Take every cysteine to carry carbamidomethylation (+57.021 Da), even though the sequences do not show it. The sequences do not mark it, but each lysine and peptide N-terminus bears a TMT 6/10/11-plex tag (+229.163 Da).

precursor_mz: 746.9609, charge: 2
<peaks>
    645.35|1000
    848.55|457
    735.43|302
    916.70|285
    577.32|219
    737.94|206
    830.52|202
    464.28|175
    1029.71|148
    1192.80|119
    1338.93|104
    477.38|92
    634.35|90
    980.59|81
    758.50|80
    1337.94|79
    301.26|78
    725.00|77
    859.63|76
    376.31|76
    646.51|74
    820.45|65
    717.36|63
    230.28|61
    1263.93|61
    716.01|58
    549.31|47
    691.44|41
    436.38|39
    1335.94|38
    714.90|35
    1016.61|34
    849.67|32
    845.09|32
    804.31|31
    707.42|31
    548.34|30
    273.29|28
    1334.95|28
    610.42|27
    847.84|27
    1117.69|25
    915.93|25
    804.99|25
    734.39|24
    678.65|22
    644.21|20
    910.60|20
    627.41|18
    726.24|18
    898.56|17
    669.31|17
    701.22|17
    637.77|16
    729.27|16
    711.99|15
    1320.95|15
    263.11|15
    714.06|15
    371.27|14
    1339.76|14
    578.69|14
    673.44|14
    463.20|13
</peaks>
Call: AYLGTIPATK
Reliability: 0.99
Other contenders: nothing close
Mods: only the fixed ones
Calculated monoisotopic mass: 1491.9067 Da
Cleavages seen: 9 of 9
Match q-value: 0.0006
Species: Paratrimastix pyriformis
Measured neutral mass: 1491.907 Da
Peptide ends: one end was not made by the enzyme
Order taken from the database: none
Ions assigned:
ion	m/z
y1+ +K	376.31
y2+ +T	477.38
y3+ +A	548.34
y4+ +P	645.35
y5+ +I	758.50
y6+ +T	859.63
y7+ +G	916.70
y8+ +L	1029.71
y9+ +Y	1192.80
b1+ +A	301.26
b2+ +Y	464.28
b3+ +L	577.32
b4+ +G	634.35
b5+ +T	735.43
b6+ +I	848.55
b8+ +PA	1016.61
b9+ +T	1117.69
y7-H2O+	898.56
b5-H2O+	717.36
b6-H2O+	830.52
a1+	273.29
a2+	436.38
a3+	549.31
a5+	707.42
a6+	820.45
p-H2O++	737.94
y4+ 13C	646.51
b6+ 13C	849.67

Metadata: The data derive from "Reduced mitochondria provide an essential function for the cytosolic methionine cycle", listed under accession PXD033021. The sample material stems from Paratrimastix pyriformis. Sample conditions: material: cells; tmt channels: differential centrifugation subcellular fractions (LOPIT). Digestion of the proteins employed trypsin. Recorded with CID fragmentation (instrument: Orbitrap Fusion). Fragment m/z values are accurate only to about 0.5.